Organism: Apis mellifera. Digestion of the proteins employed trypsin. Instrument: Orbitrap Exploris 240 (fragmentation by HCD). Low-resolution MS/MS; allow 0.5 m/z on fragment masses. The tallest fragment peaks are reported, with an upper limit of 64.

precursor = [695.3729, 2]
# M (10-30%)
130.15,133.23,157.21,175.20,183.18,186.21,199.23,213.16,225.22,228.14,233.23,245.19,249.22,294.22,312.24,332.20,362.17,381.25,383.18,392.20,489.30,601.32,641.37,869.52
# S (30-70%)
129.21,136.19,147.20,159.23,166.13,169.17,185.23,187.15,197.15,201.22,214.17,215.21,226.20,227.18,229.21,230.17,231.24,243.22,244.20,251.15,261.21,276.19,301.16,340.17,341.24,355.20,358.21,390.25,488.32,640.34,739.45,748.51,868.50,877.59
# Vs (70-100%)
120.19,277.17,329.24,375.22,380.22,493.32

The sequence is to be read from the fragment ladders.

Precursor m/z 695.3729 at 2+ works out to 1388.731 Da neutral mass.

y ladder as read from the C-terminus, with water plus a proton (19.018) as the base:
y1 147.20: +128.18 = K/Q
y2 261.21: +114.01 = N
y3 375.22: +114.01 = N
y4 488.32: +113.10 = L/I
y5 601.32: +113.00 = L/I
y6 748.51: +147.19 = F
y7 877.59: +129.08 = E
From the last y ion to the intact peptide (MH+): 512.15 = a stretch that the mass alone does not identify

b ladder, starting at 1.007 for a proton, read from the N-terminus:
b2 214.17: +213.16 = possibly G + R, or N + V (order not shown)
b3 329.24: +115.07 = D

From b 329.24, y 877.59 and the neutral mass: 183.92 = possibly A + L/I, or P + S (order not shown)

These steps get as far as {213.16}D{183.92}EFLLNN(K/Q), leaving the gaps open. Mass does not tell L from I, so L stands for either.

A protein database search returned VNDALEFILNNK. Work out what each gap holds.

213.16 = VN (calculated 213.111)
183.92 = AL (calculated 184.121)
Whole peptide: calculated 1388.730 Da, measured 1388.731.

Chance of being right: 0.99
Matched peaks:
ion	m/z
imm. F	120.19
y1	147.20
b2-NH3	197.15
b2	214.17
y2-H2O	243.22
y2	261.21
a3	301.16
b3-NH3	312.24
b3	329.24
y3	375.22
b4-NH3	383.18
y4	488.32
y4 isotope	489.30
y5	601.32
y6	748.51
y7	877.59